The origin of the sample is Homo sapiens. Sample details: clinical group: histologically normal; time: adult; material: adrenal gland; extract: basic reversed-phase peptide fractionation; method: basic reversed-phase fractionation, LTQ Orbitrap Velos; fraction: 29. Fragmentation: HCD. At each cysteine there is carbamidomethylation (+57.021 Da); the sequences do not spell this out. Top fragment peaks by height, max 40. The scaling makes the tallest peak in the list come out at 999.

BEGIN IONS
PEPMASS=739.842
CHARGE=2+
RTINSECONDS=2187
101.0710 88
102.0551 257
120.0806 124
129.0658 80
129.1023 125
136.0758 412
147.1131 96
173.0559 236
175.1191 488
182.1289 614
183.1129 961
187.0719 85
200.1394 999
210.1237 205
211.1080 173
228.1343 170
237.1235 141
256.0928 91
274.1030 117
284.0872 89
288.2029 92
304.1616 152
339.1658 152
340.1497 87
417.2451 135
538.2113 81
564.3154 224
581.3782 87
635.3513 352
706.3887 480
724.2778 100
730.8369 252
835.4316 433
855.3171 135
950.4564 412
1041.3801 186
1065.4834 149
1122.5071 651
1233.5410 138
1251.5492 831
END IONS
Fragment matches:
mz,ion
175.1191,y1 +R
304.1616,y2 +E
417.2451,y3 +L
564.3154,y4 +F
635.3513,y5 +A
706.3887,y6 +A
835.4316,y7 +E
950.4564,y8 +D
1065.4834,y9 +D
1122.5071,y10 +G
1251.5492,y11 +E
228.1343,b2 +QV
1233.5410,y11-H2O
210.1237,b2-H2O
211.1080,b2-NH3
339.1658,b3-H2O
340.1497,b3-NH3
101.0710,a1
200.1394,a2
730.8369,p-H2O++
173.0559,internal GD
187.0719,internal EG
102.0551,immonium E
120.0806,immonium F
Proposed peptide: QVEGDDEAAFLER
Est. probability: 0.99
Modified residues: none; Formula: C62H95N17O25; Explained intensity: 68%; Protein: Caldesmon (CALD1, Q05682); Order taken from the database: Q1-V2